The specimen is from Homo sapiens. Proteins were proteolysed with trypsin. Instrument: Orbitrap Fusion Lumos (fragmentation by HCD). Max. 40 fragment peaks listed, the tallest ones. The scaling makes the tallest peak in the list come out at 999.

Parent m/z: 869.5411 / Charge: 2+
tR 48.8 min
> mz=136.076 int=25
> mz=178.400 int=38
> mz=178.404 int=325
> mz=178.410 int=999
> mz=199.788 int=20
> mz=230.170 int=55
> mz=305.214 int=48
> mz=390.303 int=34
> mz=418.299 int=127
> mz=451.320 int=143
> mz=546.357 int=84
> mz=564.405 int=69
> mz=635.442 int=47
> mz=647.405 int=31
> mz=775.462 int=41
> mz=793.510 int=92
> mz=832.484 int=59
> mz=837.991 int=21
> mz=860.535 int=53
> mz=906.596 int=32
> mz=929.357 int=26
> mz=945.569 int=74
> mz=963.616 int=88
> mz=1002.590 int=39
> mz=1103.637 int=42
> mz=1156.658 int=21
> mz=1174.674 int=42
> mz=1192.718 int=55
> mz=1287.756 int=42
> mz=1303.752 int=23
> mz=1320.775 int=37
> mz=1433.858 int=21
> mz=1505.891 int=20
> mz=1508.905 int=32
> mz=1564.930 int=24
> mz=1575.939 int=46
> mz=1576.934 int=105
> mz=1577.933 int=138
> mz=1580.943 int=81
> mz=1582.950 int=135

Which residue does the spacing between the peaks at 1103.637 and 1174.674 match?
The spacing of 71.037 matches alanine (A), whose residue mass is 71.037.

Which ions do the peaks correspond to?
y1 +K(tmtpro) at 451.320, y2 +L at 564.405, y3 +A at 635.442, y5 +GT at 793.510, y6 +L at 906.596, y7 +G at 963.616, y9 +TQ at 1192.718, y10 +Q at 1320.775, b1 +(tmtpro)-L at 418.299, b2 +Q at 546.357, b3 +T at 647.405, b4 +Q at 775.462, b5 +G at 832.484, b6 +L at 945.569, b7 +G at 1002.590, b8 +T at 1103.637, b9 +A at 1174.674, b10 +L at 1287.756, y10-17 at 1303.752, b9-18 at 1156.658, a1 at 390.303, precursor-18^2+ at 860.535, tag ion at 305.214

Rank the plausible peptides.
(tmtpro)-LQTQGLGTALK(tmtpro)
Match confidence: high, 99%
Alternatives: none

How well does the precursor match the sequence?
Theoretical m/z 869.5396; mass error +1.8 ppm.

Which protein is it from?
ERO1-like protein alpha (ERO1A, Q96HE7), residues 403 to 413 (shared; other genes: 1).

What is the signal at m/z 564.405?
m/z 564.405 is identified as y2, representing the last 2 residues (LK), charge 1+.